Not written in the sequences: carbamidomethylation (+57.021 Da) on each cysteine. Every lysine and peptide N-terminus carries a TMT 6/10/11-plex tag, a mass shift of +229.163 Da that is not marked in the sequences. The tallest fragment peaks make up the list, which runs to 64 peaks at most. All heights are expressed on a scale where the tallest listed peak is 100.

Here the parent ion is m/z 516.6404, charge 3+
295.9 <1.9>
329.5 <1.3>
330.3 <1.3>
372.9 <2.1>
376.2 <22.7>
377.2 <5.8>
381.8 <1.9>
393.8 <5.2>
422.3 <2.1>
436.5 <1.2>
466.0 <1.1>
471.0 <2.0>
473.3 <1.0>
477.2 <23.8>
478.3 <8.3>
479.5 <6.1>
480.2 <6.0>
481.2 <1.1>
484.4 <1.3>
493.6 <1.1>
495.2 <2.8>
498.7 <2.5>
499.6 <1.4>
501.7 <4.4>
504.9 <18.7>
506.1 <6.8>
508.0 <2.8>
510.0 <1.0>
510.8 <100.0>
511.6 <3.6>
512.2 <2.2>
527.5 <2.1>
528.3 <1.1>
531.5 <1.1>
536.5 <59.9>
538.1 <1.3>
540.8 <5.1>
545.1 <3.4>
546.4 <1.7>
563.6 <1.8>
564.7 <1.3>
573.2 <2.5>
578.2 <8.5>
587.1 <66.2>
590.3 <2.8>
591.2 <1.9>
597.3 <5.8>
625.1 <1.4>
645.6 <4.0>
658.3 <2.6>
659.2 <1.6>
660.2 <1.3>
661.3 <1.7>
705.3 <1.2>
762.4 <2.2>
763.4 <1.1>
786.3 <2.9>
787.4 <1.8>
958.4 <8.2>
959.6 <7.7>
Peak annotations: 376.2 is y1 +K, 477.2 is y2 +T, 590.3 is y3 +L, 762.4 is y5 +GD, 545.1 is b3 +VTD, 658.3 is b4 +L, 786.3 is b5 +Q, 393.8 is b5 2+, 422.3 is b6 2+ +G, 958.4 is b7 +D, 536.5 is b8 2+ +L, 587.1 is b9 2+ +T, 578.2 is b9-H2O 2+ or b9-NH3 2+, 510.8 is prec-H2O 3+, 377.2 is y1 M+1, 478.3 is y2 M+1, 763.4 is y5 M+1, 787.4 is b5 M+1
Best match: VTDLQGDLTK, probability 99%
Chemical formula: C62[13C]8H120N14[15N]2O22
Matched intensity: 73%
Backbone bonds with an ion: 7 of 9
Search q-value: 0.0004
Order taken from the database: V1-D3

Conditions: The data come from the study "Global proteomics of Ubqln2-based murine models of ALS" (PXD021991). Species listed for the study: Homo sapiens and Mus musculus. Recorded for this sample: material: hippocampus; tmt channels: Ubqln2 knockout and wild type littermates mixed; method: TMT10-plex SPS-MS3, Orbitrap Fusion; fraction: 5. Digestion: trypsin. Fragmentation by CID. Expect fragment mass errors of up to 0.5 m/z.